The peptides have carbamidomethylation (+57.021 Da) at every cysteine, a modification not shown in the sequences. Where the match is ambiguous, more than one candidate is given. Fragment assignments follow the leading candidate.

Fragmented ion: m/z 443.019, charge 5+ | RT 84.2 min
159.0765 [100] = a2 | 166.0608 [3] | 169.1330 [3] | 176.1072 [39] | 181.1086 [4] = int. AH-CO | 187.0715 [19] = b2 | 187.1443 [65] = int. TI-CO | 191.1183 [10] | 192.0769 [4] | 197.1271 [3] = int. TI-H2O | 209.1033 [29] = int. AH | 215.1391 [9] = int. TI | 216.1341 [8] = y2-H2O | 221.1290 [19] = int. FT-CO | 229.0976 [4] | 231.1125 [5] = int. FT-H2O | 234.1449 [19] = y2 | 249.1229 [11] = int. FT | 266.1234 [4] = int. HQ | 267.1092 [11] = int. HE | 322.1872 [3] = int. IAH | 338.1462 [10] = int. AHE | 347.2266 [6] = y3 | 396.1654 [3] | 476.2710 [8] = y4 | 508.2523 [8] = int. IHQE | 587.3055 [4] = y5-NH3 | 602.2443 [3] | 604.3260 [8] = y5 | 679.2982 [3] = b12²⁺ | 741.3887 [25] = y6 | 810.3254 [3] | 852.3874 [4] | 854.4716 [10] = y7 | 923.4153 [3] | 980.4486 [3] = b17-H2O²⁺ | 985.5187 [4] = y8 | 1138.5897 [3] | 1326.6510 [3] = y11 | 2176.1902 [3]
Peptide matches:
* DAFTIAHEFGHMIHQELSK (very high)
Intensity explained: 82%; Precursor neutral mass: 2210.059 Da; Order taken from the database: D1-A2, F3-E8, F9-H11, S18-K19

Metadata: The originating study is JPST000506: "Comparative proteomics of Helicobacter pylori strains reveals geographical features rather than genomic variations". The study profiles the whole proteomes of 7 Helicobacter pylori strains by LC-MS/MS. It searches the data against a non-redundant tryptic peptide database built from 52 sequenced H. pylori genomes, so that strains without a sequenced genome can also be analysed. Strains are clustered by proteome profile and compared with genome-based clustering, and phosphorylation sites are identified. Conditions of this sample: organism: Helicobacter pylori. Digestion protease: trypsin.